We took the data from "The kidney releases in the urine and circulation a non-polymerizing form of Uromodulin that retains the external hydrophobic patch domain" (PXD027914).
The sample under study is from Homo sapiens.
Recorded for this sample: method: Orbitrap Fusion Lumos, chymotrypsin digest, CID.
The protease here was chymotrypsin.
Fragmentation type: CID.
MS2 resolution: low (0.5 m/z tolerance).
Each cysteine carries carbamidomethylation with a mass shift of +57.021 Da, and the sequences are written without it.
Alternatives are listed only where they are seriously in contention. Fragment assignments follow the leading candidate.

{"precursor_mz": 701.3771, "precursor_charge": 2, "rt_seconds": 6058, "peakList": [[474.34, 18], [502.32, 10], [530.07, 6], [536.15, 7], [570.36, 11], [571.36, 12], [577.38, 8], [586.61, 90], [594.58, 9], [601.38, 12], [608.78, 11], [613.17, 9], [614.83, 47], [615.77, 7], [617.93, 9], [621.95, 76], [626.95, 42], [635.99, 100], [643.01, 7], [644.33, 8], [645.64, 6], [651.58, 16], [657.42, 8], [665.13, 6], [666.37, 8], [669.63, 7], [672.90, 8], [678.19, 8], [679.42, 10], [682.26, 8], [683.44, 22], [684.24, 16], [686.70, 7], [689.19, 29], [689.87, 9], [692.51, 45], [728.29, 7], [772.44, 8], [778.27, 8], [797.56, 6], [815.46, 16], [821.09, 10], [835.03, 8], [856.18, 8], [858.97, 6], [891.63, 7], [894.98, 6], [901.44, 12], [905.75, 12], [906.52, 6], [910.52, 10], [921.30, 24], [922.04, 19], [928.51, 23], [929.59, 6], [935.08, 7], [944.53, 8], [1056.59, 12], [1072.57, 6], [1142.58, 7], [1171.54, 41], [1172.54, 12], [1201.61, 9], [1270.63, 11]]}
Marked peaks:
mz,ion
474.34,y(4)
944.53,y(8)
1072.57,y(9)
1201.61,y(10)
601.38,y(10)^2
928.51,b(8)
1056.59,b(9)
1171.54,b(10)
586.61,b(10)^2
1270.63,b(11)
635.99,b(11)^2
797.56,y(7)-H2O
683.44,b(6)-NH3
910.52,b(8)-H2O
570.36,b(5)-NH3 or y(5)-NH3
815.46,b(7) or y(7)
692.51,precursor-H2O^2
929.59,b(8)+i
1172.54,b(10)+i
First choice: TVEQEIDLKDVL (confident, 98%)
Mods: none | Formula: C61H104N14O23 | Theoretical neutral mass: 1400.7399 Da | Explained intensity: 44% | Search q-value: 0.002 | Protein match: Neuroserpin (SERPINI1, Q99574) | Position in protein: 296-307 | Neutral mass: 1400.740 Da